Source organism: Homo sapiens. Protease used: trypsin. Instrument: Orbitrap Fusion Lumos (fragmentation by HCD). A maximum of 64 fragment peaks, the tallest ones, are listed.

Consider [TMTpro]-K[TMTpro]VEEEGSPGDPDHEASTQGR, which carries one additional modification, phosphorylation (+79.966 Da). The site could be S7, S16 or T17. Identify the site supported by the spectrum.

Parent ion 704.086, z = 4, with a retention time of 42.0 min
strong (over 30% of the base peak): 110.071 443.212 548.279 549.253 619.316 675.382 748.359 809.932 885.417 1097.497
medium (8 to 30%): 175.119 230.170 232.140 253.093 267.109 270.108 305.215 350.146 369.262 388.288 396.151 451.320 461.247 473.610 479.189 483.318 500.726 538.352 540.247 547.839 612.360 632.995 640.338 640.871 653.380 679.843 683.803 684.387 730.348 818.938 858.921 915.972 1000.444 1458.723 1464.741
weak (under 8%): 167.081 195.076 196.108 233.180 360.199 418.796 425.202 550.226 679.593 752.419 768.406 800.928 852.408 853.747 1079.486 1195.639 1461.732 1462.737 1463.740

Compatible with y6 at 619.316, y7 at 748.359 and y8 at 885.417: S7. Not compatible: S16. Judged by y6 at 619.316, y7 at 748.359 and y8 at 885.417, the fit is to S7 and not to T17. The residue carrying it is S7: [TMTpro]-K[TMTpro]VEEEGS[Phospho]PGDPDHEASTQGR.

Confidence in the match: 99%
Annotation: y1 (175.119); y2 (232.140); y3 (360.199); y4 (461.247); y5 (548.279); y6 (619.316); y7 (748.359); y8 (885.417); y8(2+) (443.212); y9 (1000.444); y9(2+) (500.726); y10 (1097.497); y10(2+) (549.253); y13(2+) (683.803); b1(2+) (369.262); b2(2+) (418.796); b3(2+) (483.318); b4(2+) (547.839); b5(2+) (612.360); b6(2+) (640.871); b10(2+) (858.921); y7-H2O (730.348); y10-H2O (1079.486); y10-H2O(2+) (540.247); b7-H3PO4(2+) (675.382); b9-H3PO4(2+) (752.419); b10-H3PO4(2+) (809.932); b12-H3PO4(2+) (915.972); precursor-H3PO4(4+) (679.593); DH internal (253.093); HE internal (267.109); PGD internal (270.108); PDH internal (350.146); PDHE internal (479.189); PDHEA internal (550.226); immonium H (110.071); whole tag (305.215); precursor-H3PO4(4+)+i (679.843)